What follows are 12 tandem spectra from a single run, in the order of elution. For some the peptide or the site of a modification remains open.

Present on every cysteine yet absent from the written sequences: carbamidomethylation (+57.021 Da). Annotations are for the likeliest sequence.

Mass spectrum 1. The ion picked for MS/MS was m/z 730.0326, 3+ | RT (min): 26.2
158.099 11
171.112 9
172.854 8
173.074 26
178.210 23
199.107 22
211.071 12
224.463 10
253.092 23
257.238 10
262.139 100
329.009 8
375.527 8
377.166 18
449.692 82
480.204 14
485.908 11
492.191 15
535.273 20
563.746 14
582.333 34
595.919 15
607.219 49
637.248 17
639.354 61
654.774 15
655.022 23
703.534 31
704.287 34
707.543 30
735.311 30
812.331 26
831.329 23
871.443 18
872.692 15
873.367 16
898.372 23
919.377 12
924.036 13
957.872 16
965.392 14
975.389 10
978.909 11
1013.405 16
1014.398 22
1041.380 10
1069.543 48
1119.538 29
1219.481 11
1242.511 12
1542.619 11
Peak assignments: 171.112 a2, 199.107 b2, 535.273 y11^2, 582.333 y6, 639.354 y7, 871.443 y9, 1069.543 y11, 1119.538 b12
Proposed sequence: TPPPAPANSSQAPTTMGPAAAPR
Match confidence: tentative, 60%
Lower-ranked matches: none close

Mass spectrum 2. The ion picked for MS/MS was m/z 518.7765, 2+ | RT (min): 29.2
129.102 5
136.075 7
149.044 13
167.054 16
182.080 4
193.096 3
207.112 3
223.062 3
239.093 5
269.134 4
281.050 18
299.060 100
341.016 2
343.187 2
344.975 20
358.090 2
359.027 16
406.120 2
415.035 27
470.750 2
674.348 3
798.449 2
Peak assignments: 136.075 Imm-Y, 182.080 y1, 207.112 a2, 343.187 b7^2, 674.348 y7, 798.449 b8
Proposed sequence: YAKPAGPLGY
Match confidence: good, 90%
Lower-ranked matches: none close
Chemical formula: C50H73N11O13; Calculated mass: 1035.5389 Da; Share of listed intensity explained: 8%; Cleavages seen: 4 of 9; Order taken from the database: Y1-K3, P4-P7

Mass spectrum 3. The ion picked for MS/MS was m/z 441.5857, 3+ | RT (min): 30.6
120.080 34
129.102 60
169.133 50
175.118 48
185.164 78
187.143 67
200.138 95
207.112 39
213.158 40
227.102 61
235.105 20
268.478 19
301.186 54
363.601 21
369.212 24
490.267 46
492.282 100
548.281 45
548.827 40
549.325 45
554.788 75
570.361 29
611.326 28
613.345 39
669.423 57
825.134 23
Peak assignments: 175.118 y1, 227.102 b2, 492.282 y8^2, 548.827 y9^2, 549.325 y9^2 M+1, 613.345 y10^2
Proposed sequence: PELPEVEVVRR
Match confidence: good, 90%
Lower-ranked matches: none close
Chemical formula: C58H99N17O18; Calculated mass: 1321.7354 Da; Share of listed intensity explained: 27%; Cleavages seen: 4 of 10; Taxon: Mycolicibacterium smegmatis; Order taken from the database: P4-R10

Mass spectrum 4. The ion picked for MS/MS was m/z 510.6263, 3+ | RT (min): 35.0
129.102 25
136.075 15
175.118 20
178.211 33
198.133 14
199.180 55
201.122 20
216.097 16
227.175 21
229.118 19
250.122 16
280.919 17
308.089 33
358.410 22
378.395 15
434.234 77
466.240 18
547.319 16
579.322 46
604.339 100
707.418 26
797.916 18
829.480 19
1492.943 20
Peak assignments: 175.118 y1, 199.180 a2, 201.122 internal VT, 216.097 internal TN, 227.175 b2, 434.234 y4, 547.319 y5, 604.339 y6
Proposed sequence: IIVTGATNGVGLGTTR
Match confidence: good, 90%
Lower-ranked matches: none close
Chemical formula: C65H116N20O22; Calculated mass: 1528.8573 Da; Share of listed intensity explained: 48%; Cleavages seen: 5 of 15; Taxon: Mycolicibacterium smegmatis; Order taken from the database: V3-V10, G13-T15

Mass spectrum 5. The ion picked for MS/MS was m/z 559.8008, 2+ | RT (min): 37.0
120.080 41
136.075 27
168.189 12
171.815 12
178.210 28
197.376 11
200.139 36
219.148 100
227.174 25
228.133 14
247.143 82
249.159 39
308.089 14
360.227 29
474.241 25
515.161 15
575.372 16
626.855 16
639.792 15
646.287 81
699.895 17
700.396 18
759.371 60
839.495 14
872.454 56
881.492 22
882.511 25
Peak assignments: 120.080 Imm-F, 219.148 a2, 227.174 internal LL, 247.143 b2, 360.227 b3, 474.241 y4, 646.287 y6, 759.371 y7, 872.454 y8
Proposed sequence: FVLLGDGNQR
Match confidence: good, 90%
Lower-ranked matches: none close
Chemical formula: C49H79N15O15; Calculated mass: 1117.5880 Da; Share of listed intensity explained: 59%; Cleavages seen: 4 of 9; Order taken from the database: F1-V2, G5-D6, G7-R10

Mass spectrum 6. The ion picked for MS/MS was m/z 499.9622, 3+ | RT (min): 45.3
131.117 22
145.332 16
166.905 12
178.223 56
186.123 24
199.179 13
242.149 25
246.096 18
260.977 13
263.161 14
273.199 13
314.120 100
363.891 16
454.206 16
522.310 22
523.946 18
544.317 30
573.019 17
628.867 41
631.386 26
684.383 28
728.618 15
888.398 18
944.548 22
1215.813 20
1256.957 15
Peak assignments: 242.149 b2, 522.310 y9^2, 628.867 y11^2, 631.386 y5, 684.383 y12-NH3^2, 944.548 y8
Proposed sequence: LQNVVEALTNRLK
Match confidence: good, 90%
Lower-ranked matches: none close
Chemical formula: C65H116N20O20; Calculated mass: 1496.8675 Da; Share of listed intensity explained: 26%; Cleavages seen: 4 of 12; Taxon: Mycolicibacterium smegmatis; Order taken from the database: L1-Q2, N3-V4, E6-L8, T9-K13

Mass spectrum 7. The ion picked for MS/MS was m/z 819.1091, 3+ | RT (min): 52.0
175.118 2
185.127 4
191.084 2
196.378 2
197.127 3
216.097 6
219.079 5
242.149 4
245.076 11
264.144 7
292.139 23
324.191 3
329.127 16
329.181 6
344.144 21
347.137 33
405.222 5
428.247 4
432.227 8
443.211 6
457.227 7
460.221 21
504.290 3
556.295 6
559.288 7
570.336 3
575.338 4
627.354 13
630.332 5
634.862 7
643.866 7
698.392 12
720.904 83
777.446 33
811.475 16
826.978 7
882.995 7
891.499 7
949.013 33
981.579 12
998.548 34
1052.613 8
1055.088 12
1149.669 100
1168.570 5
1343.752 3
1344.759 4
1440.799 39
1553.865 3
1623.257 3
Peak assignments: 175.118 y1, 185.127 internal LA, 191.084 a2, 216.097 internal SQ, 219.079 b2, 242.149 internal QI, 245.076 internal DE, 292.139 internal PGH, 329.127 b3-H2O, 329.181 internal SQI, 344.144 internal VDE, 347.137 b3, 405.222 internal LPGH, 428.247 internal SQIV, 432.227 a4, 443.211 internal VDEV, 457.227 internal IVDE, 460.221 b4, 559.288 b5, 570.336 y5, 575.338 y12^2, 627.354 y6, 643.866 y13^2, 698.392 y7, 720.904 y15^2, 777.446 y16^2, 811.475 y8, 826.978 y17^2, 882.995 y18-NH3^2, 891.499 y18^2, 949.013 y19^2, 981.579 y10, 998.548 y20^2, 1052.613 y11, 1055.088 y21^2, 1149.669 y12, 1343.752 y14, 1344.759 y14 M+1, 1440.799 y15
Proposed sequence: MSQIVDEVLPGHPAGILAGPNIAR
Match confidence: firm, 99%
Lower-ranked matches: none close
Chemical formula: C108H179N31O32S; Calculated mass: 2454.3053 Da; Share of listed intensity explained: 93%; Cleavages seen: 18 of 23; Taxon: Mycolicibacterium smegmatis; Order taken from the database: M1-S2, G15-I16, P20-A23

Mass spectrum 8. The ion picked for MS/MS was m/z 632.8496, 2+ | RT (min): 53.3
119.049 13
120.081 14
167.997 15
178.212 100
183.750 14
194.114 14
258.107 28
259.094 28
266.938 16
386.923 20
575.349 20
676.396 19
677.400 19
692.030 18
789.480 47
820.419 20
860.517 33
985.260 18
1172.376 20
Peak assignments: 120.081 Imm-F, 258.107 b3, 575.349 y5, 676.396 y6, 789.480 y7, 860.517 y8
Proposed sequence: ADAFALTSISLR
Match confidence: good, 90%
Lower-ranked matches: none close
Chemical formula: C56H93N15O18; Calculated mass: 1263.6823 Da; Share of listed intensity explained: 34%; Cleavages seen: 5 of 11; Order taken from the database: A1-A3, S8-R12

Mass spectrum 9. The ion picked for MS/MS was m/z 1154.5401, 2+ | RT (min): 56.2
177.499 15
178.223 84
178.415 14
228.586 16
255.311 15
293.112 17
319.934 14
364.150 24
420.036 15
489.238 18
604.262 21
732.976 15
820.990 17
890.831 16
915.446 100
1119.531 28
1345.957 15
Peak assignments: 293.112 b2, 364.150 b3, 489.238 y5, 604.262 y6, 915.446 y9, 1119.531 y11
Proposed sequence: YEALGGPADSDLGFPTIDEGAGR
Match confidence: good, 90%
Lower-ranked matches: none close
Chemical formula: C100H150N26O37; Calculated mass: 2307.0655 Da; Share of listed intensity explained: 47%; Cleavages seen: 6 of 22; Taxon: Mycolicibacterium smegmatis; Order taken from the database: Y1-E2, L4-L12, G13-F14, P15-I17, E19-R23

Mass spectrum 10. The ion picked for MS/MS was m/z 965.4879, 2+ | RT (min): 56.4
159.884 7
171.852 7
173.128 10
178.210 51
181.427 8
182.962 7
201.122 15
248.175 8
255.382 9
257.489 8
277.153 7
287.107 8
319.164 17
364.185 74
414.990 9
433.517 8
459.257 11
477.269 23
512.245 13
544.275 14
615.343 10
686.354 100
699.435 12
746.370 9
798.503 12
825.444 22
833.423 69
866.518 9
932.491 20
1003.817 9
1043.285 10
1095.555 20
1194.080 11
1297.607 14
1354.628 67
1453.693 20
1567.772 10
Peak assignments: 173.128 a2, 201.122 b2, 277.153 internal LY, 364.185 b3, 459.257 b4-H2O, 477.269 b4, 512.245 internal PQTAN, 615.343 b6-H2O, 686.354 y6, 833.423 y7, 932.491 y8, 1095.555 y9, 1297.607 y11, 1354.628 y12, 1453.693 y13
Proposed sequence: SLYLVGSDYVFPQTANR
Match confidence: firm, 99%
Lower-ranked matches: none close
Chemical formula: C88H132N22O27; Calculated mass: 1928.9632 Da; Share of listed intensity explained: 64%; Cleavages seen: 9 of 16; Taxon: Mycolicibacterium smegmatis; Order taken from the database: S1-L2, S7-D8, P12-R17

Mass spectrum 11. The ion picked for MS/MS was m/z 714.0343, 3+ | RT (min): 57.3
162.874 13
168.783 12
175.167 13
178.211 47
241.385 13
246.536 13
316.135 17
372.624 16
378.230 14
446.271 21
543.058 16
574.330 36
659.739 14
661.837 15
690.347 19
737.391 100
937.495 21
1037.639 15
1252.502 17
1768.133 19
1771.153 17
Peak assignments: 446.271 y4, 574.330 y6, 661.837 y14^2, 690.347 y15^2, 737.391 y7
Proposed sequence: AMAAVLGFGPGGSSTVYGAALSR
Match confidence: good, 90%
Lower-ranked matches: none close
Chemical formula: C94H150N26O29S; Calculated mass: 2139.0783 Da; Share of listed intensity explained: 41%; Cleavages seen: 5 of 22; Order taken from the database: A1-F8, P10-V16, G18-A19, A20-R23

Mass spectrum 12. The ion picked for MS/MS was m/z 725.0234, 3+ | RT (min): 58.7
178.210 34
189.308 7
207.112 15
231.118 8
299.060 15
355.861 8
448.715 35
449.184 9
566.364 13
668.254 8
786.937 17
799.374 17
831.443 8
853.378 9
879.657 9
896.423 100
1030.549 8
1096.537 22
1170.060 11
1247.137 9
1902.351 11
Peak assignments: 207.112 a2, 448.715 y7^2, 799.374 y6, 896.423 y7, 1096.537 y9
Proposed sequence: AYTEIANNSITVPSFFENR
Match confidence: tentative, 60%
Lower-ranked matches: none close

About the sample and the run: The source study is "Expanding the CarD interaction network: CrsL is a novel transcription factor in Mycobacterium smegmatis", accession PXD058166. Taxon: Mycolicibacterium smegmatis. Anti-FLAG M2 resin immunoprecipitation from lysates, elution with 3x FLAG peptide, tryptic digestion; nanoLC on Acclaim PepMap100 50 cm column coupled to Orbitrap Fusion Lumos, label-free. The sample: material: cells; genotype: wild type (untagged); time: stationary phase (24 h); medium: Middlebrook 7H9 with 0.2% glycerol and 0.05% Tween 80; extract: anti-FLAG immunoprecipitation eluate. The proteins had been digested by trypsin. Instrument: Orbitrap Fusion Lumos (fragmentation by HCD).